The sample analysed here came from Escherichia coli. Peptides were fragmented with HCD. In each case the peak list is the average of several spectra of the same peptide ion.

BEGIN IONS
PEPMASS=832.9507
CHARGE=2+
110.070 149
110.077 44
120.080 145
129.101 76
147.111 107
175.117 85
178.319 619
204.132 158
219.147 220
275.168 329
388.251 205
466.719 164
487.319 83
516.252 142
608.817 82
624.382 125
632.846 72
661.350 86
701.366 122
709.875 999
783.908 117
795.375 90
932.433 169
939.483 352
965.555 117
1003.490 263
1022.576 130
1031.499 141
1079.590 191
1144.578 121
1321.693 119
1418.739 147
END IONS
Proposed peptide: VFPGGQGGPLMHVIAGK [0.99]
Chemical formula: C76H121N21O19S
Monoisotopic mass: 1663.8868 Da
Explained intensity: 60%
Bonds covered: 12 of 16
Species: Escherichia coli
Order not shown by the fragments: V1-F2, G5-Q6, P9-M11
Peak identities:
y1	147.111
y2	204.132
y3	275.168
y4	388.251
y5	487.319
y6	624.382
y9	965.555
y10	1022.576
y11	1079.590
y13++	632.846
y14	1321.693
y14++	661.350
y15	1418.739
y15++	709.875
y1-H2O	129.101
y15-NH3++	701.366
a2	219.147
H immonium	110.070
F immonium	120.080